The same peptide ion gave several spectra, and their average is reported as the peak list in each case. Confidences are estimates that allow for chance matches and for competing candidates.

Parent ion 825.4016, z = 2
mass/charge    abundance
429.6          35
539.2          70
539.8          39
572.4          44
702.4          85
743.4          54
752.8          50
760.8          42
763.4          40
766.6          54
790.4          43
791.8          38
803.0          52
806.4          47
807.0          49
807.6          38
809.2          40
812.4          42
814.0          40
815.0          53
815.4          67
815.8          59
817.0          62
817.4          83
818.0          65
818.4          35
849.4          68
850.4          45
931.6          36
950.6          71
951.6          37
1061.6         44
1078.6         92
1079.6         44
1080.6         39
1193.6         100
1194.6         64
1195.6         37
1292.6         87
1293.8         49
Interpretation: FPLVDQTFYSNYR [0.99]
Mods: none
Chemical formula: C78H108N18O22
Intensity explained: 40%
Bond coverage: 7 of 12
Residues the ladder does not order: F1-L3, S10-R13
Peak labels: 539.2 [y4]; 539.8 [y8++]; 572.4 [b5]; 702.4 [y5]; 849.4 [y6]; 850.4 [y6 iso1]; 950.6 [y7]; 951.6 [y7 iso1]; 1078.6 [y8]; 1079.6 [y8 iso1]; 1193.6 [y9]; 1194.6 [y9 iso1]; 1292.6 [y10]

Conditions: The sample is from Danio rerio. The experiment used CID for fragmentation. Fragment m/z values are accurate only to about 0.5.